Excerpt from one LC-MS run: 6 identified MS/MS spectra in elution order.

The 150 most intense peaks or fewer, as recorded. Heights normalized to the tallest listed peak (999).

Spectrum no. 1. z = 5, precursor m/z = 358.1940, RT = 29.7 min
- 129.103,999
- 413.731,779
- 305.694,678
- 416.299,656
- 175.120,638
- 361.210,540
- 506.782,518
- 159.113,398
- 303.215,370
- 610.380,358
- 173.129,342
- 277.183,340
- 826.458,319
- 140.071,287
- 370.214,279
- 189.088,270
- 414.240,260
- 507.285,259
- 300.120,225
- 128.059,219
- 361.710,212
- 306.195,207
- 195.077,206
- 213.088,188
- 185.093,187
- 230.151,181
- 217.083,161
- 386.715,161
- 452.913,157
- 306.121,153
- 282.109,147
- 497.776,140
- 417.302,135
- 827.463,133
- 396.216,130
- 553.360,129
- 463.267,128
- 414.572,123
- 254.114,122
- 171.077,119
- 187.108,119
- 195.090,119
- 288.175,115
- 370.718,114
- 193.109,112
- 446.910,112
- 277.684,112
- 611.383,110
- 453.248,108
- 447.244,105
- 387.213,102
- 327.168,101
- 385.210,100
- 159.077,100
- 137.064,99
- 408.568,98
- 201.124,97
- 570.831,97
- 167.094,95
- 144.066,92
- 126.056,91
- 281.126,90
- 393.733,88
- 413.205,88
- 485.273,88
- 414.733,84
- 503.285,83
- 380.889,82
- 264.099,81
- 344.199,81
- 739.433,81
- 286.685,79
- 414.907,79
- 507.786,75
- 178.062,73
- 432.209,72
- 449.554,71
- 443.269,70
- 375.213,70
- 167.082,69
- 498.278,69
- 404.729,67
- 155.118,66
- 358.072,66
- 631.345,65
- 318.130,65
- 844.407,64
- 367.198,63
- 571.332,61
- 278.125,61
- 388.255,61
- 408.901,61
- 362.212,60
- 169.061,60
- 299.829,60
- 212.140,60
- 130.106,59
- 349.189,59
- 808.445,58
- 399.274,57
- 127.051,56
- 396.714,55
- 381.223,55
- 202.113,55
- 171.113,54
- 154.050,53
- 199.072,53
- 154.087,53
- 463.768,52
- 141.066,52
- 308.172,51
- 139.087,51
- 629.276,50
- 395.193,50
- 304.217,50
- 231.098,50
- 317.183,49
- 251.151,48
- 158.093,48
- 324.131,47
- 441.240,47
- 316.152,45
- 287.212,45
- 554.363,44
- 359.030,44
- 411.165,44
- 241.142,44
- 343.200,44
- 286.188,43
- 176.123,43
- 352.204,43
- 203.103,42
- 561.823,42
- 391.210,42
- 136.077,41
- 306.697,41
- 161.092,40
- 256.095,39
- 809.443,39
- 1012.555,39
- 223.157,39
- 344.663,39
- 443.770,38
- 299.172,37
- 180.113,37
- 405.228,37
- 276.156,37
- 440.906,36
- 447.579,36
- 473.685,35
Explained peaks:
y1	175.120
y2	303.215
y3	416.299
y4	553.360
y4²⁺	277.183
y5	610.380
y5²⁺	305.694
y6²⁺	370.214
y7	826.458
y7²⁺	413.731
y7³⁺	276.156
y8²⁺	463.267
y9	1012.555
y9²⁺	506.782
y10²⁺	570.831
y10³⁺	380.889
y12³⁺	452.913
b2	231.098
b3	318.130
y1-NH3	158.093
y2-NH3	286.188
y3-NH3	399.274
y6-H2O²⁺	361.210
y7-H2O	808.445
y7-H2O²⁺	404.729
y9-H2O²⁺	497.776
y10-H2O²⁺	561.823
b2-H2O	213.088
b3-H2O	300.120
b4-H2O	413.205
b6-H2O	629.276
b8-H2O	844.407
a2	203.103
internal SV-CO	159.113
internal TS-CO	161.092
internal GH-CO	167.094
internal TS-H2O	171.077
internal SL-CO	173.129
internal SV	187.108
internal TS	189.088
internal GH	195.090
internal DT-H2O	199.072
internal SL	201.124
internal TK-H2O	212.140
internal DT	217.083
internal HL-CO	223.157
internal TK	230.151
internal HL	251.151
internal TKS-H2O	299.172
internal EGH-H2O	306.121
internal GHL	308.172
internal SLD	316.152
internal TKS	317.183
internal EGH	324.131
internal SEGH	411.165
internal DTKS	432.209
y1 iso1	176.123
y4²⁺ iso1	277.684
y2 iso1	304.217
y5²⁺ iso1	306.195
y5²⁺ iso2	306.697
y6-H2O²⁺ iso1	361.710
y6-H2O²⁺ iso2	362.212
y6²⁺ iso1	370.718
y10³⁺ iso1	381.223
y7-H2O²⁺ iso1	405.228
y3 iso1	417.302
y12³⁺ iso1	453.248
y8²⁺ iso1	463.768
y9-H2O²⁺ iso1	498.278
y9²⁺ iso1	507.285
y9²⁺ iso2	507.786
y4 iso1	554.363
y10²⁺ iso1	571.332
y5 iso1	611.383
y7-H2O iso1	809.443
y7 iso1	827.463
Candidate sequences:
#1 ETSLDTKSVSEGHLKR: 99%
Modified residues: none; Order taken from the database: E1-T2, D5-T6

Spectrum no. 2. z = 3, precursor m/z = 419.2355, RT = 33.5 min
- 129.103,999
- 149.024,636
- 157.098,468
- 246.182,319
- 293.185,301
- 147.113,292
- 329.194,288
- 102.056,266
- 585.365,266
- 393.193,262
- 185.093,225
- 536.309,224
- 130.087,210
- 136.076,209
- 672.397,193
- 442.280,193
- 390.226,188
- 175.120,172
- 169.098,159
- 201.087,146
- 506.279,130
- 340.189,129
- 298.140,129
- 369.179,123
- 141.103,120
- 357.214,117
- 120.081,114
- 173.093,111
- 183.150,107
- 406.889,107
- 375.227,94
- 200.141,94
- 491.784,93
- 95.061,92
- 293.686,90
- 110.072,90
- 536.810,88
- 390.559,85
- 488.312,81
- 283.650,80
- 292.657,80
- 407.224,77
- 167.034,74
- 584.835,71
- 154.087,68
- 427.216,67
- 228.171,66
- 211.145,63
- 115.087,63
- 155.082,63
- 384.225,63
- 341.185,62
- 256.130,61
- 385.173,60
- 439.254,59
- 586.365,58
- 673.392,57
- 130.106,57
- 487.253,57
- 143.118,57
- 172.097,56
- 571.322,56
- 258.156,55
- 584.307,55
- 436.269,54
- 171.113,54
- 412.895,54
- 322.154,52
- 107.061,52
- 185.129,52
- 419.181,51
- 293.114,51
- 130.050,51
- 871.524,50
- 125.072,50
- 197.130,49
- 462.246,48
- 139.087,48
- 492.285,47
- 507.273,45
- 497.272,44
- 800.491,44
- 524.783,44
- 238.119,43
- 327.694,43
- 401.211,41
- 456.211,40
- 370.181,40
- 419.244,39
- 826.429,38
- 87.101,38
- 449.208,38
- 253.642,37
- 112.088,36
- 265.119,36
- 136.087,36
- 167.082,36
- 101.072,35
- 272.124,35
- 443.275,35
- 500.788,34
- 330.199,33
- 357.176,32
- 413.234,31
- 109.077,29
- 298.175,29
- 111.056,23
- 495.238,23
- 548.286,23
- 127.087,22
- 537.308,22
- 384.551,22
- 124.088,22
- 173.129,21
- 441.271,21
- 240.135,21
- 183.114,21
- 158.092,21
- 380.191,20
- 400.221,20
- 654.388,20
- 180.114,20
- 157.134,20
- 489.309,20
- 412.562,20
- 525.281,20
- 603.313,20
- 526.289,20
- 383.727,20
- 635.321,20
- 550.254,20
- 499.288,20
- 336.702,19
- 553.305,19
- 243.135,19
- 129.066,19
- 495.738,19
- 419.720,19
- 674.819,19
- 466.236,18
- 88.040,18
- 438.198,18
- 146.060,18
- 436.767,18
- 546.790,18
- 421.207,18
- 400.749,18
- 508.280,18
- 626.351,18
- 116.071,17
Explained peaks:
y1	147.113
y2	246.182
y3	375.227
y4	488.312
y5	585.365
y5²⁺	293.185
y6	672.397
y6²⁺	336.702
y7	800.491
y7²⁺	400.749
y8	871.524
y8²⁺	436.269
y9²⁺	500.788
y10²⁺	536.309
y11²⁺	584.835
y11³⁺	390.226
b2	185.093
b3	256.130
b4	385.173
b5	456.211
b6	584.307
b6²⁺	292.657
y1-H2O	129.103
y1-NH3	130.087
y2-H2O	228.171
y3-H2O	357.214
y6-H2O	654.388
y6-H2O²⁺	327.694
y9-H2O²⁺	491.784
b2-H2O	167.082
b3-H2O	238.119
b5-H2O	438.198
b6-H2O²⁺	283.650
b11-NH3²⁺	546.790
a2	157.098
a4	357.176
internal AEA	272.124
internal PAE	298.140
internal SPI	298.175
internal PIE	340.189
internal PAEA	369.179
internal AKSP	384.225
internal AEAK	400.221
internal PIEV	439.254
internal PAEAK	497.272
Imm-E	102.056
y1-H2O iso1	130.106
y5²⁺ iso1	293.686
internal PAEA iso1	370.181
y11³⁺ iso1	390.559
y8²⁺ iso1	436.767
y9-H2O²⁺ iso1	492.285
y10²⁺ iso1	536.810
y10²⁺ iso2	537.308
y5 iso1	586.365
Candidate sequences:
#1 SPAEAKSPIEVK: 99%
Modified residues: none; Order taken from the database: none

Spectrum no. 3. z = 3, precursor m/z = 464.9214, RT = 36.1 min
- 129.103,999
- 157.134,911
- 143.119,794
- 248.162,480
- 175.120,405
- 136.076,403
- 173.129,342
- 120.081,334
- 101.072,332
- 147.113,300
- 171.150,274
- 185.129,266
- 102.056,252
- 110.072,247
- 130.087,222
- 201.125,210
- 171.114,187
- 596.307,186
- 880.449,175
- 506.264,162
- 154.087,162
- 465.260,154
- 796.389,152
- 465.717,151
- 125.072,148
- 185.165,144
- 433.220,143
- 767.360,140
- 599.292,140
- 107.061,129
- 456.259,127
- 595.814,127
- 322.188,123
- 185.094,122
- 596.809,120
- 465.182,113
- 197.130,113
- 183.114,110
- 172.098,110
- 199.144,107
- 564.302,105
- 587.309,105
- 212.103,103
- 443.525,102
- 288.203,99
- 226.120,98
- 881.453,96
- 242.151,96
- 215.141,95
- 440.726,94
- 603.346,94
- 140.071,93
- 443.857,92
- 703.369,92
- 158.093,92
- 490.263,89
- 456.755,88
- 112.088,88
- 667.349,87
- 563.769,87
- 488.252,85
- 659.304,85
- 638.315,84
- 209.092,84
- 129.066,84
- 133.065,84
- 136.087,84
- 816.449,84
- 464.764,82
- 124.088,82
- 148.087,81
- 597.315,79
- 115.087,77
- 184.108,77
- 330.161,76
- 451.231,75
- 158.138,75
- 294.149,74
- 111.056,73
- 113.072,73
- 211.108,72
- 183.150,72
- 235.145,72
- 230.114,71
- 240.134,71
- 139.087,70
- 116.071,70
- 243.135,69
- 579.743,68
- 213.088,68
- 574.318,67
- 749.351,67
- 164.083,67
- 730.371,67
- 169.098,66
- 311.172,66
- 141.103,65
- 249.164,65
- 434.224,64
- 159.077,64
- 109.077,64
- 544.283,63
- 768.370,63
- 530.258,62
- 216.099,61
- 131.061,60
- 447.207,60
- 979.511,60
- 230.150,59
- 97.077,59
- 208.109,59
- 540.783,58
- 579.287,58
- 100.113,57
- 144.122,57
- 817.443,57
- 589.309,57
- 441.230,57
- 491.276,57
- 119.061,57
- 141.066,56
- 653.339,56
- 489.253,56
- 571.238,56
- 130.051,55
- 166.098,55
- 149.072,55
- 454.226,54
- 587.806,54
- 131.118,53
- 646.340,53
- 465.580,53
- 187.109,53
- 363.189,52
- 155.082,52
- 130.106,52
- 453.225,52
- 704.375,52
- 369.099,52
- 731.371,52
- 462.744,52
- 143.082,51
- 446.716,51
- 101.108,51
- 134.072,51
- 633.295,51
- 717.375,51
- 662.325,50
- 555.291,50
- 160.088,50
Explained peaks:
y1	147.113
y2	248.162
y3	363.189
y4	491.276
y5	638.315
y6	767.360
y7	880.449
y7²⁺	440.726
y8	979.511
y8²⁺	490.263
y9²⁺	540.783
b2	185.129
y1-H2O	129.103
y1-NH3	130.087
y2-H2O	230.150
y2-NH3²⁺	116.071
y5-CH4SO	574.318
y6-H2O	749.351
y7-CH4SO	816.449
y10-H2O²⁺	595.814
y10-NH3²⁺	596.307
b10-H2O²⁺	564.302
a2	157.134
Imm-Q	101.072
Imm-K	101.108
Imm-E	102.056
y1-H2O iso1	130.106
a2 iso1	158.138
y2 iso1	249.164
y7²⁺ iso1	441.230
y10-NH3²⁺ iso1	596.809
y10-NH3²⁺ iso2	597.315
y6 iso1	768.370
y7 iso1	881.453
Candidate sequences:
#1 ALQTVIEM(+15.99)KDTK: 99%
Modified residues: oxidation on M8; Order taken from the database: A1-L2

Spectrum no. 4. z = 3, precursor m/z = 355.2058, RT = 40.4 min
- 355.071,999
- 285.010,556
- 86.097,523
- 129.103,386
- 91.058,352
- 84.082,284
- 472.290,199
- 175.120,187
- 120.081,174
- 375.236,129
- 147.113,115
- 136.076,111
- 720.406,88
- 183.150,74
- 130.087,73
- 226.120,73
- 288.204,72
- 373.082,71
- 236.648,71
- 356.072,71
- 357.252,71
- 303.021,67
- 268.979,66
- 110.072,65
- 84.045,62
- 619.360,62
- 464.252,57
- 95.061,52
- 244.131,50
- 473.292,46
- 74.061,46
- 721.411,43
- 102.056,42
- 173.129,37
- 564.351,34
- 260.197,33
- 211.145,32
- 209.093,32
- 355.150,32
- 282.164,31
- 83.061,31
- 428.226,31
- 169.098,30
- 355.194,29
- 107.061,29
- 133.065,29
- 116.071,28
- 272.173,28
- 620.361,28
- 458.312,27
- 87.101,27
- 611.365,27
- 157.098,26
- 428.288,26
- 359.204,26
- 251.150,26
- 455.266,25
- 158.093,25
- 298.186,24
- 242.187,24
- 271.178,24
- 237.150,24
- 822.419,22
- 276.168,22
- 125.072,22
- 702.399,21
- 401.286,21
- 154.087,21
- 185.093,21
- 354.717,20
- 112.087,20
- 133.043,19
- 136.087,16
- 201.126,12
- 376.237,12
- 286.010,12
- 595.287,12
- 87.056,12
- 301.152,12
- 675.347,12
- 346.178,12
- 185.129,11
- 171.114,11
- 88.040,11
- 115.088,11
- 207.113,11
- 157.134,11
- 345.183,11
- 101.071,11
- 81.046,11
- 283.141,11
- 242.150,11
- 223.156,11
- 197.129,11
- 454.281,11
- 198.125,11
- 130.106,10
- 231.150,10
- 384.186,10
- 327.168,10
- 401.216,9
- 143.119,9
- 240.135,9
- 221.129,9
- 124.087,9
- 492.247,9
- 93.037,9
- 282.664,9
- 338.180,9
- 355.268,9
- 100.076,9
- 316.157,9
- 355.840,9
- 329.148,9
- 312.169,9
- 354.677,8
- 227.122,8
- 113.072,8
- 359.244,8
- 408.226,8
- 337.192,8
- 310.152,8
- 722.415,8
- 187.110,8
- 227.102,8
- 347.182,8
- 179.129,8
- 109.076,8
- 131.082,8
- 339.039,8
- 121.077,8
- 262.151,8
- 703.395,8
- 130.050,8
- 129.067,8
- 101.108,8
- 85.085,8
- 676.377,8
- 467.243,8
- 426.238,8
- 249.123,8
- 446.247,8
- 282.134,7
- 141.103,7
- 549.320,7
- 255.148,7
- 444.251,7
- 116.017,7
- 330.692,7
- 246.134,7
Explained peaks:
y1	147.113
y1²⁺	74.061
y2	260.197
y3	357.252
y3²⁺	179.129
y4	428.288
y6	675.347
y6²⁺	338.180
y7	822.419
b2	242.187
y1-H2O	129.103
y1-NH3	130.087
y8-NH3²⁺	467.243
b5-NH3²⁺	310.152
Imm-K-NH3	84.082
Imm-L/I	86.097
Imm-K	101.108
Imm-F	120.081
Imm-C(cam)	133.043
Imm-K-NH3 iso1	85.085
Imm-L/I iso1	87.101
y1-H2O iso1	130.106
Candidate sequences:
#1 IKFSC(+57.02)APIK: 99%
Modified residues: carbamidomethylation on C5; Order taken from the database: I1-K2, S4-C5

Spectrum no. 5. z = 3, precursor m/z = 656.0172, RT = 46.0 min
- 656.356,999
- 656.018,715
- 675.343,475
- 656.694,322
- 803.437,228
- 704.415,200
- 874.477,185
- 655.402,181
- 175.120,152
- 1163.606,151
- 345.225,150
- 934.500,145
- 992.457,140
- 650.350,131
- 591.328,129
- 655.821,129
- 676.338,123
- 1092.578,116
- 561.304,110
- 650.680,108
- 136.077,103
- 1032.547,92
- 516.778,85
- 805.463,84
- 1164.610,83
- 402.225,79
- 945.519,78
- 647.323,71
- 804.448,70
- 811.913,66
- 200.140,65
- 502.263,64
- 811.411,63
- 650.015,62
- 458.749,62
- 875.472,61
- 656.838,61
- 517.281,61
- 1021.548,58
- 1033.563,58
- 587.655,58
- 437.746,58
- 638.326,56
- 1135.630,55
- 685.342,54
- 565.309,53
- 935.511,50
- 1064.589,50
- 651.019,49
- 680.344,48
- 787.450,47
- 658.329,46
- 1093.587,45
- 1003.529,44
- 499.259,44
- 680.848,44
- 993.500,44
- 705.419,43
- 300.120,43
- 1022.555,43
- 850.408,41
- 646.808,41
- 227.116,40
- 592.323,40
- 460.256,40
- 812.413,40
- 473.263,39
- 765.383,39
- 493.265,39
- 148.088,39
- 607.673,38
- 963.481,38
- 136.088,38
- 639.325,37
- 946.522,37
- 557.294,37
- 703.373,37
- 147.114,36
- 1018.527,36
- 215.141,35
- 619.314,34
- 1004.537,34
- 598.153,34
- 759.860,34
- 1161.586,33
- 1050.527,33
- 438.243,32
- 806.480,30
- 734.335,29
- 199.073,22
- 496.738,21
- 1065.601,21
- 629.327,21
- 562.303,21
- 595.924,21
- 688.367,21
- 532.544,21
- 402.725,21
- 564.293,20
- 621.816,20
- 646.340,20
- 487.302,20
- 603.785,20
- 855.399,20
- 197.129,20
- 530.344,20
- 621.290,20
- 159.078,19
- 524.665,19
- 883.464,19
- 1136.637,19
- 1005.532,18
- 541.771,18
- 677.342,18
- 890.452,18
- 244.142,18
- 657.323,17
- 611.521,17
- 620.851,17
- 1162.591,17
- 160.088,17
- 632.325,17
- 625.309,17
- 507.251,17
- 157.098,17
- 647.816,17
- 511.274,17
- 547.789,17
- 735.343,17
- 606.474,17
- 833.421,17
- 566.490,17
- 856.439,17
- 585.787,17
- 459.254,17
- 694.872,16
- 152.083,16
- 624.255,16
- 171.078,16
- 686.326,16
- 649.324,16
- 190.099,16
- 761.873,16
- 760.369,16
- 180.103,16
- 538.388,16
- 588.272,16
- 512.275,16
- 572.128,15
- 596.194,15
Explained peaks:
y1	175.120
y3	345.225
y4	460.256
y5	561.304
y6	675.343
y7	803.437
y7²⁺	402.225
y8	874.477
y8²⁺	437.746
y9	945.519
y9²⁺	473.263
y10	1032.547
y10²⁺	516.778
y11	1161.586
y13²⁺	688.367
b2	244.142
b5	591.328
b6	704.415
b7	805.463
b8	934.500
b9	1021.548
b9²⁺	511.274
b10	1092.578
b11	1163.606
b13²⁺	703.373
b15²⁺	811.411
y6-NH3	658.329
b2-NH3	227.116
b7-H2O	787.450
b8-H2O²⁺	458.749
b9-H2O	1003.529
b9-H2O²⁺	502.263
b13-NH3²⁺	694.872
p-H2O³⁺	650.015
p-NH3³⁺	650.350
p³⁺	656.018
internal SA	159.078
internal LT-H2O	197.129
internal AK	200.140
internal LT	215.141
y7²⁺ iso1	402.725
y8²⁺ iso1	438.243
b8-H2O²⁺ iso1	459.254
y10²⁺ iso1	517.281
y5 iso1	562.303
p-NH3³⁺ iso1	650.680
p-NH3³⁺ iso2	651.019
p³⁺ iso1	656.356
p³⁺ iso2	656.694
b6 iso1	705.419
b15²⁺ iso1	811.913
b15²⁺ iso2	812.413
b8 iso1	935.511
y9 iso1	946.522
b9-H2O iso1	1004.537
b9-H2O iso2	1005.532
b9 iso1	1022.555
b10 iso1	1093.587
y11 iso1	1162.591
b11 iso1	1164.610
Candidate sequences:
#1 SRFTVLTESAAKNTDAVR: 99%
Modified residues: none; Order taken from the database: S1-R2, F3-V5, A16-V17

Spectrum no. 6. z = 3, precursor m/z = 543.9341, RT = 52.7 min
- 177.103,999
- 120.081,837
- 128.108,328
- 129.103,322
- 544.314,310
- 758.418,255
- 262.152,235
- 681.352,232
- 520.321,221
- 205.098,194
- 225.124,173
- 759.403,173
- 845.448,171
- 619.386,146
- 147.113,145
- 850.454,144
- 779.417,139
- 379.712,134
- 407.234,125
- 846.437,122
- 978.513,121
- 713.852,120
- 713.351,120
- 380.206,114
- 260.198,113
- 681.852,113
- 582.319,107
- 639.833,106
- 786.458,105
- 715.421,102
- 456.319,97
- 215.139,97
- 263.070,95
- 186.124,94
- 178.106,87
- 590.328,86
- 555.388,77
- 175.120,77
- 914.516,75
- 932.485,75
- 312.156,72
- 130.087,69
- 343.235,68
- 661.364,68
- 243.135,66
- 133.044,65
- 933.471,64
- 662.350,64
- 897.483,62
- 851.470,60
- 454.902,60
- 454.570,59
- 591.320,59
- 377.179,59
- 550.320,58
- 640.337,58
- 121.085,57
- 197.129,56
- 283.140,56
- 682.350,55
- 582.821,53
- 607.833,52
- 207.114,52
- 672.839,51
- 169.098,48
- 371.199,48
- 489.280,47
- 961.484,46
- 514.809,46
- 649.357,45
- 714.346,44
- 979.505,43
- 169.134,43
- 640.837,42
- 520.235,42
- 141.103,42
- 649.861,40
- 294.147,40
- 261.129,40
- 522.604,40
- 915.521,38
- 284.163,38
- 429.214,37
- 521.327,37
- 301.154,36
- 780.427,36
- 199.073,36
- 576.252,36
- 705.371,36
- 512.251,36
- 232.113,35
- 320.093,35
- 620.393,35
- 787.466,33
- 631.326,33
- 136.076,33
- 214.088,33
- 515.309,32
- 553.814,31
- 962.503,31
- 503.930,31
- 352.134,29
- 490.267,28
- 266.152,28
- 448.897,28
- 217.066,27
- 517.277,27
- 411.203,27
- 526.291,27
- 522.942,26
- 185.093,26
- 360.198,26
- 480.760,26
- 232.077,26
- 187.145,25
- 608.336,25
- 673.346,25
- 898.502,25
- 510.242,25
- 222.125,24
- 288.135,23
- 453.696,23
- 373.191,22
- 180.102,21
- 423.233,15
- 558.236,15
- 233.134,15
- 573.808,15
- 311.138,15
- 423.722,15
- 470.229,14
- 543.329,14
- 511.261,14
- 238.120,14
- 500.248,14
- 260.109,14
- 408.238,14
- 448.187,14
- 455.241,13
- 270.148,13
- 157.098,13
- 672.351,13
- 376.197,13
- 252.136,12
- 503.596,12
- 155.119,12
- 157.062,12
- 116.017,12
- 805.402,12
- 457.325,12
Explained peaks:
y1	147.113
y2	260.198
y3	407.234
y4	520.321
y5	619.386
y6	779.417
y7	850.454
y8	978.513
y9²⁺	553.814
y10²⁺	582.319
y11²⁺	639.833
y12²⁺	713.351
b2	205.098
b3	352.134
y1-H2O	129.103
y1-NH3	130.087
y3-CH4SO	343.235
y4-CH4SO	456.319
y5-CH4SO	555.388
y6-CH4SO	715.421
y7-CH4SO	786.458
y8-CH4SO	914.516
y8-NH3	961.484
y10-CH4SO²⁺	550.320
y10-NH3²⁺	573.808
y11-CH4SO²⁺	607.833
y11-NH3²⁺	631.326
y12-CH4SO²⁺	681.352
b3-CH4SO	288.135
a2	177.103
internal DGK	301.154
internal M(+15.99)DG	320.093
internal VLM(+15.99)	360.198
internal C(+57.02)VL	373.191
internal DGKQ	429.214
internal M(+15.99)DGK	448.187
Imm-F	120.081
Imm-C(cam)	133.044
Imm-F iso1	121.085
a2 iso1	178.106
y3 iso1	408.238
y4-CH4SO iso1	457.325
y4 iso1	521.327
y10²⁺ iso1	582.821
y11-CH4SO²⁺ iso1	608.336
y5 iso1	620.393
y11²⁺ iso1	640.337
y11²⁺ iso2	640.837
y12-CH4SO²⁺ iso1	681.852
y12-CH4SO²⁺ iso2	682.350
y12²⁺ iso1	713.852
y6 iso1	780.427
y7-CH4SO iso1	787.466
y8-CH4SO iso1	915.521
Candidate sequences:
#1 GFM(+15.99)DGKQAC(+57.02)VLM(+15.99)IK: 99%
Modified residues: oxidation on M3, carbamidomethylation on C9 and oxidation on M12; Order taken from the database: G1-F2

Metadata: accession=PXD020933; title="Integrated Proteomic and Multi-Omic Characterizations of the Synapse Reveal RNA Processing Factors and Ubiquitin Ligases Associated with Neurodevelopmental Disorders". Species listed for the study: Homo sapiens and Mus musculus. The sample: material: cortex; genotype: wild type; treatment: immunoprecipitation with anti-CUL3; time: adult; extract: immunoprecipitate. Digest: trypsin. Instrument: Q Exactive; fragmentation: HCD.